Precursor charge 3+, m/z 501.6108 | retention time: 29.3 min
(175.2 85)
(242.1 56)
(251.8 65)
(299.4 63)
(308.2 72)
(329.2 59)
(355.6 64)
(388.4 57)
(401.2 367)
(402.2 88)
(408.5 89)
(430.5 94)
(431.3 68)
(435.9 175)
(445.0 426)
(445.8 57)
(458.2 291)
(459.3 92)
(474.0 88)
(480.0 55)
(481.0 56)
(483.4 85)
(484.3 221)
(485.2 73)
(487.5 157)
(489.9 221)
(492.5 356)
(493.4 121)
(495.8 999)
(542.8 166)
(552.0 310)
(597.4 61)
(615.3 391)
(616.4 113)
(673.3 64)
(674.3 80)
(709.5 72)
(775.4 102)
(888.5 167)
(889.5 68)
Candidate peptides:
* ISKSEETLLTPER, very high, 99%
Mass error: +7.8 ppm
Matched intensity: 71%
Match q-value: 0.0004
Precursor neutral mass: 1501.811 Da
Peak identities:
495.8 precursor-H2O^3
445.0 b8^2
615.3 y5
401.2 y3
492.5 b9-H2O^2
552.0 b10^2
484.3 y4-H2O
435.9 b8-H2O^2
888.5 b8
542.8 b10-H2O^2
616.4 y5 13C
775.4 b7
402.2 y3 13C
175.2 y1
674.3 b6
485.2 y4-H2O 13C
308.2 y5^2
889.5 b8 13C
251.8 y4^2
597.4 y5-H2O
329.2 b3
480.0 y8^2

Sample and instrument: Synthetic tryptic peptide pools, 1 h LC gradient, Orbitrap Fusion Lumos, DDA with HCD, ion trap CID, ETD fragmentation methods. Recorded for this sample: run type: standard; material: synthetic tryptic peptide pool. Fragmentation | CID. Fragment masses are of low resolution, good to about 0.5 m/z. Source: synthetic peptides.